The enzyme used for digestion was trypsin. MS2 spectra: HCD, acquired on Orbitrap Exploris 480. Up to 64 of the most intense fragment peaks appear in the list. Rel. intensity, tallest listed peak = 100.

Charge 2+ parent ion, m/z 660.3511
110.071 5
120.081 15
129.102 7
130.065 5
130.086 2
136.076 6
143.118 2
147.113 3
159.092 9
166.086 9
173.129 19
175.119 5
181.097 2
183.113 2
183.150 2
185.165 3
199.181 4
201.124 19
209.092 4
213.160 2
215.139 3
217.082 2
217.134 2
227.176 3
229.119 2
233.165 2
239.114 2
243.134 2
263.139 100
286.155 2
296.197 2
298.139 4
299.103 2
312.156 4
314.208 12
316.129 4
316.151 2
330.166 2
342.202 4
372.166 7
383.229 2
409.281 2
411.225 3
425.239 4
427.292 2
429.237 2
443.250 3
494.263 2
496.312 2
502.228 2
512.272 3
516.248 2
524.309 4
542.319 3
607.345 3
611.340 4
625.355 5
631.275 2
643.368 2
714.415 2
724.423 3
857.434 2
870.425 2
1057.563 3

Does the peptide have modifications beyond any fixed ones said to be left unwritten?
No, nothing to report.

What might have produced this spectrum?
TVLIDTVWEPF [high, 99%]

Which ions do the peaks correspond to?
ion	m/z
y_1	166.086
y_2	263.139
b_2	201.124
b_3	314.208
b_4	427.292
b_5	542.319
b_6	643.368
b_9	1057.563
b_2-H2O	183.113
b_3-H2O	296.197
b_4-H2O	409.281
b_5-H2O	524.309
b_6-H2O	625.355
b_7-H2O	724.423
a_2	173.129
VL-CO internal	185.165
LI-CO internal	199.181
VL internal	213.160
DT internal	217.082
LI internal	227.176
ID internal	229.119
VW internal	286.155
DTV-H2O internal	298.139
IDT-H2O internal	312.156
WE internal	316.129
DTV internal	316.151
IDT internal	330.166
LID internal	342.202
IDTV internal	429.237
LIDT internal	443.250
DTVW internal	502.228
TVWE internal	516.248
imm. F	120.081
imm. W	159.092

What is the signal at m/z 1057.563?
m/z 1057.563 is identified as b_9, representing the first 9 residues (TVLIDTVWE), charge 1+.